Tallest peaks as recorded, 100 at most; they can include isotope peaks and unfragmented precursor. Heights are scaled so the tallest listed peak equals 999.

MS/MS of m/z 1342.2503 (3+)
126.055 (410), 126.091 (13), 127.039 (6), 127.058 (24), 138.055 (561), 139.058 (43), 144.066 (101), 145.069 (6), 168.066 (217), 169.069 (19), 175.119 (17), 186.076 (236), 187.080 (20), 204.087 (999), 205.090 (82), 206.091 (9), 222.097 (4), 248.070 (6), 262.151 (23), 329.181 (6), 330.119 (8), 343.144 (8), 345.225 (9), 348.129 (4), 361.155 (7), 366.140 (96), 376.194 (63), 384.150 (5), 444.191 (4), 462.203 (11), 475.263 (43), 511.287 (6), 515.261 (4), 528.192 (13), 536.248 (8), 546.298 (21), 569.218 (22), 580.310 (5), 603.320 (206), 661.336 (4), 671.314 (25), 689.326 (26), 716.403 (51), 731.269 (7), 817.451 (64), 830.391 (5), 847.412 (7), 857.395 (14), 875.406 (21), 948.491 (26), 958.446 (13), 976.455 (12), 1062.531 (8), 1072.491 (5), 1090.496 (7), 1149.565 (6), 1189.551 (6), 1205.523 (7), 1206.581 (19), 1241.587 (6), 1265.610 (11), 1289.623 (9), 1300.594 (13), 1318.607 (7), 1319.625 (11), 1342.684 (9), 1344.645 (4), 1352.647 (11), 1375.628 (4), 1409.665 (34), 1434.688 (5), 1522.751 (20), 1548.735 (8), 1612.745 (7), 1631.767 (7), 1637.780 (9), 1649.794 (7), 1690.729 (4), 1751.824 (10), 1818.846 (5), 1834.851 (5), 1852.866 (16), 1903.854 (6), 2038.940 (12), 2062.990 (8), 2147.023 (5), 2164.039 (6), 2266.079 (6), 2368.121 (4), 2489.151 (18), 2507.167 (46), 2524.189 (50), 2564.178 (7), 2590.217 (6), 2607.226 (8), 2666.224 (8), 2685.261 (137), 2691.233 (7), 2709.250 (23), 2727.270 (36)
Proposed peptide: not identified

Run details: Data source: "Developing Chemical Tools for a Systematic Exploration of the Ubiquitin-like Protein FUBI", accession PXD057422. This one is from Homo sapiens. Sample details: strain: HEK293T; material: cell lysate pulldown; extract: neutravidin affinity pulldown. The protease used was trypsin. The peptides were measured on Orbitrap Exploris 480. Fragment m/z values are singly charged equivalents where a charge could be assigned, and as recorded otherwise.